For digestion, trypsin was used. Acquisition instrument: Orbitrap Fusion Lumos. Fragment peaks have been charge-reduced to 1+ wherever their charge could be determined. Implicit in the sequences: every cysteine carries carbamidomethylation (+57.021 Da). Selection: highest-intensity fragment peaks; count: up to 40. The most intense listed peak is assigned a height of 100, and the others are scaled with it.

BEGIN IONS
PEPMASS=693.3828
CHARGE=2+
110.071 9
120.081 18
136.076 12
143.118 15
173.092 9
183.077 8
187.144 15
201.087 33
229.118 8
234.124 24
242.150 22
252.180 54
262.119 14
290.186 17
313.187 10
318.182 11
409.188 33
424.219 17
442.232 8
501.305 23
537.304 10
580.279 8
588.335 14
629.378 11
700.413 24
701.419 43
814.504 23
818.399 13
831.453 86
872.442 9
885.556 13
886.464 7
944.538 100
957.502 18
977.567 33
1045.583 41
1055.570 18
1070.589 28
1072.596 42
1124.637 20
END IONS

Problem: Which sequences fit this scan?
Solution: EALQLMATYLPK[+8.0142], probability 99%

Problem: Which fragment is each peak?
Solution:
- 252.180: y_2
- 629.378: y_5
- 700.413: y_6
- 831.453: y_7
- 944.538: y_8
- 1072.596: y_9
- 201.087: b_2
- 442.232: b_4
- 1055.570: y_9-NH3
- 183.077: b_2-H2O
- 424.219: b_4-H2O
- 537.304: b_5-H2O
- 173.092: a_2
- 242.150: int LQ
- 313.187: int ALQ
- 136.076: immonium Y

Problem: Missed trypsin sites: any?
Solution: None were missed.

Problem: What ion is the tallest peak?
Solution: m/z 944.538 is y_8: the last 8 residues (LMATYLPK), charge 1+.

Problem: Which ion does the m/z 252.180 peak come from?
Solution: The peak at m/z 252.180 is the ion y_2, which here means the last 2 residues (PK), charge 1+.

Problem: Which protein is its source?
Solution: 26S proteasome non-ATPase regulatory subunit 1 (PSMD1, Q99460), residues 418 to 429.